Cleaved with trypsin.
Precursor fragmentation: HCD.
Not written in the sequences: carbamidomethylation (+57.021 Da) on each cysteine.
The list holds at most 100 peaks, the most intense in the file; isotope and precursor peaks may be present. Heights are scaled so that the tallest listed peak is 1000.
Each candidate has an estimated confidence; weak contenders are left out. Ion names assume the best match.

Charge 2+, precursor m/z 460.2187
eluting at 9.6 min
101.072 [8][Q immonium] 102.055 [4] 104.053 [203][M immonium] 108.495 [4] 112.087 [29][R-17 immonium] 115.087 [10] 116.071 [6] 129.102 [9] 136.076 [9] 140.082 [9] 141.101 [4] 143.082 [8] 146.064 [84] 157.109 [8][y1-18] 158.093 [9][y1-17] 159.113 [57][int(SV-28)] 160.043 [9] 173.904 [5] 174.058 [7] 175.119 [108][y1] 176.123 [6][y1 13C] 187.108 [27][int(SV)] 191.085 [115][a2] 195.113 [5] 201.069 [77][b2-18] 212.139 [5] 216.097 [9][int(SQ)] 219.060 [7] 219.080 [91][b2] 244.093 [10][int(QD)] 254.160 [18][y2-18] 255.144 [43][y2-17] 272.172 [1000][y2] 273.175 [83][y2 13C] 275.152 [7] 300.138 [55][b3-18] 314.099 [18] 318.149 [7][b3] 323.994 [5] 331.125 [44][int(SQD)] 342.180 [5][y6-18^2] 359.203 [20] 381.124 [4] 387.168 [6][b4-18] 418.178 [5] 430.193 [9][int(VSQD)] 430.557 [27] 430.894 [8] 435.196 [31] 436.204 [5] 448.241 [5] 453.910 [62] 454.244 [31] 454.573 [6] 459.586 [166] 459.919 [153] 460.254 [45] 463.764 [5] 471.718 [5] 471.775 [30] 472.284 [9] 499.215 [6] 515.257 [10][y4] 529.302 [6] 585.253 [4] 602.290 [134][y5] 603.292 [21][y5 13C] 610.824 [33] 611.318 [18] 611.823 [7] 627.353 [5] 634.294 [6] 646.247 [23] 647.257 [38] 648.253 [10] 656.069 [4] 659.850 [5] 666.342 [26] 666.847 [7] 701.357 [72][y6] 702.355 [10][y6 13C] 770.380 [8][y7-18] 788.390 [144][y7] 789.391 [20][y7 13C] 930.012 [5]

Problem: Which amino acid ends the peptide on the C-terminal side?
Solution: Arginine [R].

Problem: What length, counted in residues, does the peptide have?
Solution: Peptide length = 8 residues.

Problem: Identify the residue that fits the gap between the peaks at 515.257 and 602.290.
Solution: Observed difference: 87.033. Matching residue: serine (S). Residue mass: 87.032.

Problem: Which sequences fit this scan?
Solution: MSVSQDPR (0.99)

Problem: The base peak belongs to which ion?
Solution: m/z 272.172 is identified as y2, representing the last 2 residues (PR), charge 1+.

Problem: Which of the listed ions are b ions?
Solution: b2 and b3.